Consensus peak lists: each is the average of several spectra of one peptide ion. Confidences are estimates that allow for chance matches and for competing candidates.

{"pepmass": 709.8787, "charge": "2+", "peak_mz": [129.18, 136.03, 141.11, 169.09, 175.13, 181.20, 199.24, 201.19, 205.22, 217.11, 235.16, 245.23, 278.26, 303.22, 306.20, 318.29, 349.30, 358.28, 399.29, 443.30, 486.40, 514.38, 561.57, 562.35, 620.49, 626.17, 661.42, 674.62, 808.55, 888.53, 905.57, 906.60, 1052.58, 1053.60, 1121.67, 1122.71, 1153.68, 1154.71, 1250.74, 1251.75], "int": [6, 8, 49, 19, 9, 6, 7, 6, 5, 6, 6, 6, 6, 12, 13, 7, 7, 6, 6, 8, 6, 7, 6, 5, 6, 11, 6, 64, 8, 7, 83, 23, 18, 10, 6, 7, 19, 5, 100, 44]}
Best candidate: APPTFPFLIEMR
Est. probability: 99%
Modified residues: none
Theoretical neutral mass: 1417.7428 Da
Bonds covered: 9 of 11
Residues whose order the peaks leave open: L8-E10
Fragment matches:
y1: 175.13
y2: 306.20
y5: 661.42
y6: 808.55
y7: 905.57
y8: 1052.58
y9: 1153.68
y10: 1250.74
y10^2+: 626.17
y11^2+: 674.62
b2: 169.09
b5: 514.38
y7-NH3: 888.53
b4-H2O: 349.30
a2: 141.11
a5: 486.40
y7 M+1: 906.60
y8 M+1: 1053.60
y9 M+1: 1154.71
y10 M+1: 1251.75

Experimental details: The material is from Zea mays. The spectra were recorded with HCD fragmentation. Low-resolution MS/MS; allow 0.5 m/z on fragment masses.